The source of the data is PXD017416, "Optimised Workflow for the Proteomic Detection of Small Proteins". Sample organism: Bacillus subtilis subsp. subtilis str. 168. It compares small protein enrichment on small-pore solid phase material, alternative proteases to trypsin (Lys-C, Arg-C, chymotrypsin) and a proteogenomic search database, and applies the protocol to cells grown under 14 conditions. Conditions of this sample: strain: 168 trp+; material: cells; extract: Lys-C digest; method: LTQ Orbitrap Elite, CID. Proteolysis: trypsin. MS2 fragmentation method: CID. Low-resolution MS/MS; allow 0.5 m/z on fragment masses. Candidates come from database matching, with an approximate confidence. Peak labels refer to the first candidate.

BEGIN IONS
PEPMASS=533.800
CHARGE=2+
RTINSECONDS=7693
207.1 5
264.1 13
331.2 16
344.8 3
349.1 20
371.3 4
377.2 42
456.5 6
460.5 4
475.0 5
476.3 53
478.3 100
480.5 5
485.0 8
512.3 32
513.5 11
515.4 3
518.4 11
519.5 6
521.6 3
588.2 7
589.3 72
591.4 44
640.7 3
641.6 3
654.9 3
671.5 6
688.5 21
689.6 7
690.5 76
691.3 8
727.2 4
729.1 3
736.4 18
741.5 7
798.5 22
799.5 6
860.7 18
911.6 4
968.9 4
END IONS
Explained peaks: y3 331.2 | y4 478.3 | y5 591.4 | y6 690.5 | y8 860.7 | b1 207.1 | b2 264.1 | b3 377.2 | b4 476.3 | b5 589.3 | b6 736.4 | a3 349.1 | y6 13C 691.3
Sequence: [+43.0058]-YGIVLFPSK
Confidence in the match: good, 90%
Theoretical neutral mass: 1065.5859 Da | Matched intensity: 71% | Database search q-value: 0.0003 | From protein: Putative phosphoesterase YjcG (yjcG, O31629) | Residues: 3-11 | Species: Bacillus subtilis | Observed mass: 1065.585 Da | Order not shown by the fragments: P7-K9